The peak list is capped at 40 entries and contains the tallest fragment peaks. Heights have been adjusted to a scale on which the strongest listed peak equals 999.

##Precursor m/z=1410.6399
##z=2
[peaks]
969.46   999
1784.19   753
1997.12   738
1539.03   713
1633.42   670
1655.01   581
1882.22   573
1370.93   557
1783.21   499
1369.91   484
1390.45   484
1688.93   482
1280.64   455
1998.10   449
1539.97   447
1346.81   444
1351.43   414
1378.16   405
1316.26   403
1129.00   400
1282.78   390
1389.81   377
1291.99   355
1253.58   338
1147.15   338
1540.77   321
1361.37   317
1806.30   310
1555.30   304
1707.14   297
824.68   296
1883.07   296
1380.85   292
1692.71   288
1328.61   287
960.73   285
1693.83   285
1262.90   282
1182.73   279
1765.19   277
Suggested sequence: LPADADAAVDVEDGTFSWEEDEPTLK - 60% or anything else - 40%
Neutral mass: 2819.265 Da
Annotated peaks:
y8+: 960.73
y11+ +FSW: 1380.85
y13+ +GT: 1539.03
y15+ +ED: 1783.21
y16+ +V: 1882.22
y17+ +D: 1997.12
b9+: 824.68
b13+: 1282.78
y15-H2O+: 1765.19
y13+ 13C: 1539.97
y16+ 13C: 1883.07
y17+ 13C: 1998.10

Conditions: Source organism: Selaginella moellendorffii. Sample details: run type: fraction series; material: green tissue; extract: native protein extract, size exclusion chromatography; fraction: SEC fraction 05. The sample was digested using trypsin. Data acquired on Orbitrap Fusion Lumos. Expect fragment mass errors of up to 0.5 m/z.